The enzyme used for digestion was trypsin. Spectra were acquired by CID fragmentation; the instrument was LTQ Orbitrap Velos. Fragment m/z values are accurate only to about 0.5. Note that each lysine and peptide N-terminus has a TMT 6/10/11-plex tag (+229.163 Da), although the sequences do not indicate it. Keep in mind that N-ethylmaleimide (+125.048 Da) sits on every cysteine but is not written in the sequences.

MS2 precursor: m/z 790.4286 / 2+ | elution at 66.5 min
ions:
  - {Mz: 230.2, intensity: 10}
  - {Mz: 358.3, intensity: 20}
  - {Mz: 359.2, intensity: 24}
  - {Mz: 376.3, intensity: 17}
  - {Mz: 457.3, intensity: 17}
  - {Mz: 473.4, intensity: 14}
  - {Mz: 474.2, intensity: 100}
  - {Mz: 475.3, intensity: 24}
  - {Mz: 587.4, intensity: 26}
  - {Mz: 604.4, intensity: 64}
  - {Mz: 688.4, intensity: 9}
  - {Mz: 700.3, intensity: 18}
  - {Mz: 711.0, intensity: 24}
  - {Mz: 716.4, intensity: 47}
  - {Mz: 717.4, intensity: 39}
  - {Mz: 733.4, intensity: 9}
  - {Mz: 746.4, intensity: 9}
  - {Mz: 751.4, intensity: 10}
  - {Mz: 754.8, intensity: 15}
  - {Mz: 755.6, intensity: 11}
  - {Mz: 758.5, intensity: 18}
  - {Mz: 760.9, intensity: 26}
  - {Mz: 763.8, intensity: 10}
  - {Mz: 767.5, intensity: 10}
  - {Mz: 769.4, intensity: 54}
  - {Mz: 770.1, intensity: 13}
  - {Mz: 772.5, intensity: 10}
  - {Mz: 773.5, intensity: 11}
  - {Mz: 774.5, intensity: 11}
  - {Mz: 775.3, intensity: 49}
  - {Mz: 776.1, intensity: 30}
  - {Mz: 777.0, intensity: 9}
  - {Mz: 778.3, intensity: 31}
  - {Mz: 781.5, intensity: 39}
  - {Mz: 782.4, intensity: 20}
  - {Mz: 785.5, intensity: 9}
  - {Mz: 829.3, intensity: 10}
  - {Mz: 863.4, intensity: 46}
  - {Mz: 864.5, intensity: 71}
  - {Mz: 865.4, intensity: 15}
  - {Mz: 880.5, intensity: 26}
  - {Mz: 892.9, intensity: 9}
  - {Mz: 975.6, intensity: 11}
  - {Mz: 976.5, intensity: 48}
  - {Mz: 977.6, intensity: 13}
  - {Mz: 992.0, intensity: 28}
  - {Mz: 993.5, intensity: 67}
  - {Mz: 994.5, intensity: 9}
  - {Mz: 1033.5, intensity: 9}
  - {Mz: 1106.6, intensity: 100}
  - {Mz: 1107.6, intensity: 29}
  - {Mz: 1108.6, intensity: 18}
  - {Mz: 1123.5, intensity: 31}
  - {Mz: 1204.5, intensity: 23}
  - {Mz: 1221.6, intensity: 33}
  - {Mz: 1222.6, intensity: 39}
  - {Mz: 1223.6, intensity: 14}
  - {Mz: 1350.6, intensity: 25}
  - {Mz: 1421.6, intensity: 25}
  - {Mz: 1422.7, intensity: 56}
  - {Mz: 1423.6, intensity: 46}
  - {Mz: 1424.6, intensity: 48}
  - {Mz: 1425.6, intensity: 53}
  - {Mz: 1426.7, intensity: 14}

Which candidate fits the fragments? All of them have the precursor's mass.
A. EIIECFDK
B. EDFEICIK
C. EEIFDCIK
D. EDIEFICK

D
The counts of b and y ions that match are 5 for A, 8 for B, 6 for C and 14 for D.

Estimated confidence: 99%
Peak annotations: 358.3 -> y1-H2O | 359.2 -> b1 | 376.3 -> y1 | 474.2 -> b2 | 475.3 -> b2 iso1 | 587.4 -> b3 | 604.4 -> y2 | 688.4 -> a4 | 700.3 -> y3-NH3 | 716.4 -> b4 | 781.5 -> parent-H2O++ | 863.4 -> b5 | 864.5 -> y4 | 865.4 -> y4 iso1 | 976.5 -> b6 | 977.6 -> b6 iso1 | 993.5 -> y5 | 994.5 -> y5 iso1 | 1106.6 -> y6 | 1107.6 -> y6 iso1 | 1204.5 -> b7 | 1221.6 -> y7